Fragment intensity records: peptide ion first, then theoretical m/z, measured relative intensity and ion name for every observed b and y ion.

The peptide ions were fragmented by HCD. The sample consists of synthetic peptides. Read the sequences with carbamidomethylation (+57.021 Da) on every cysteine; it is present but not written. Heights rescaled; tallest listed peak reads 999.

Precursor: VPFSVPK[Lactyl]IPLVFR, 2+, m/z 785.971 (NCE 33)
175.119 53 y1
197.128 109 b2
322.187 15 y2
344.197 33 b3
421.256 7 y3
431.229 134 b4
521.326 104 y8++
530.297 22 b5
570.861 5 y9++
614.377 26 y10++
631.393 146 y5
744.477 41 y6
940.550 5 b8
944.593 37 y7
1041.646 999 y8
1140.714 75 y9
1227.746 145 y10
1374.814 111 y11
1471.867 12 y12

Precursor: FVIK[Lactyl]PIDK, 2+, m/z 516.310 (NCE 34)
147.113 49 y1
247.144 198 b2
262.140 185 y2
336.700 3 y5++
360.228 9 b3
375.224 39 y3
393.242 82 y6++
442.776 7 y7++
472.277 999 y4
560.344 6 b4
672.393 318 y5
785.477 420 y6
884.545 66 y7

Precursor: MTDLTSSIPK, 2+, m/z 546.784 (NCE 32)
147.113 719 y1
233.095 369 b2
244.166 999 y2
348.122 337 b3
461.206 106 b4
531.314 248 y5
562.254 33 b5
632.361 507 y6
745.445 229 y7
860.472 592 y8
961.520 262 y9

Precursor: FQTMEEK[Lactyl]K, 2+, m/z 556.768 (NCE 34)
147.113 189 y1
276.134 436 b2
347.229 584 y2
368.681 16 y5++
377.182 84 b3
476.271 199 y3
483.234 15 y7++
605.314 306 y4
736.355 308 y5
837.402 999 y6
965.461 46 y7

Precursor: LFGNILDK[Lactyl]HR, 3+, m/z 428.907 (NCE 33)
175.119 303 y1
256.651 63 y3++
261.160 50 b2
312.178 186 y2
314.164 40 y4++
318.181 13 b3
370.706 109 y5++
427.248 64 y6++
432.224 37 b4
484.270 17 y7++
512.294 492 y3
512.780 55 y8++
545.308 9 b5
586.315 16 y9++
627.321 831 y4
740.405 999 y5
853.489 194 y6
967.532 47 y7
1024.553 100 y8

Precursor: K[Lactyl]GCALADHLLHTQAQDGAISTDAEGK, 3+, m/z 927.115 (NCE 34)
147.113 342 y1
204.134 909 y2
258.145 619 b2
333.177 311 y3
404.214 583 y4
519.241 243 y5
620.289 356 y6
707.321 999 y7
814.879 113 y16++
820.405 469 y8
891.442 132 y9
944.952 306 b17++
948.463 618 y10
1038.504 167 b9
1054.006 92 y20++
1063.490 453 y11
1089.525 404 y21++
1146.067 240 y22++
1181.585 204 y23++
1191.549 178 y12
1262.586 489 y13
1290.111 91 y25++
1317.117 214 b25++
1390.645 188 y14
1491.692 258 y15
1628.751 121 y16

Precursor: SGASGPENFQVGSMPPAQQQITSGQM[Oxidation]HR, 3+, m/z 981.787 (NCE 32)
145.061 61 b2
175.119 219 y1
216.098 72 b3
303.130 47 b4
312.178 43 y2
360.151 61 b5
366.166 86 y6++
416.690 18 y7++
459.213 48 y3
473.232 44 y8++
537.261 16 y9++
586.247 61 b7
644.293 47 y5
665.320 9 y11++
700.290 30 b8
700.839 48 y12++
731.325 115 y6
749.365 81 y13++
797.891 999 y14++
832.373 176 y7
847.358 92 b9
906.928 34 y16++
935.438 18 y17++
945.457 149 y8
975.417 13 b10
984.973 37 y18++
1049.002 31 y19++
1073.516 99 y9
1122.536 46 y20++
1179.557 30 y21++
1201.574 28 y10
1292.605 4 y23++
1329.633 37 y11
1349.579 35 b14
1364.632 18 y25++
1400.670 24 y12
1497.723 79 y13
1594.775 108 y14

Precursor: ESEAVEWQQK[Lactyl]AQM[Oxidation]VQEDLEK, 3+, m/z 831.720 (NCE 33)
147.113 987 y1
217.082 416 b2
276.155 370 y2
346.124 470 b3
389.239 340 y3
417.162 430 b4
504.266 418 y4
633.309 441 y5
761.368 796 y6
860.436 636 y7
1007.471 921 y8
1135.530 376 y9
1206.567 999 y10
1406.683 372 y11

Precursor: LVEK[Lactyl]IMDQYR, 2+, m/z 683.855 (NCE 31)
175.119 921 y1
213.160 406 b2
338.182 221 y2
342.202 78 b3
413.200 126 y6++
466.241 261 y3
513.258 236 y7++
542.318 231 b4
581.268 592 y4
627.313 124 y9++
655.403 25 b5
712.308 999 y5
786.443 28 b6
825.392 981 y6
1025.508 449 y7
1154.551 880 y8
1253.620 13 y9

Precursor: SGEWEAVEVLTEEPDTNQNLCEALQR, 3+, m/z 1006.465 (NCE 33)
145.061 90 b2
175.119 608 y1
274.103 262 b3
303.178 315 y2
416.262 299 y3
460.183 109 b4
487.299 470 y4
589.225 140 b5
616.341 331 y5
660.262 269 b6
731.341 108 y12++
759.331 238 b7
776.372 999 y6
779.868 465 y13++
888.373 335 b8
889.456 482 y7
987.442 226 b9
1003.499 619 y8
1131.557 422 y9
1245.600 243 y10
1279.606 213 y22++
1346.648 168 y11
1461.675 184 y12
1558.728 476 y13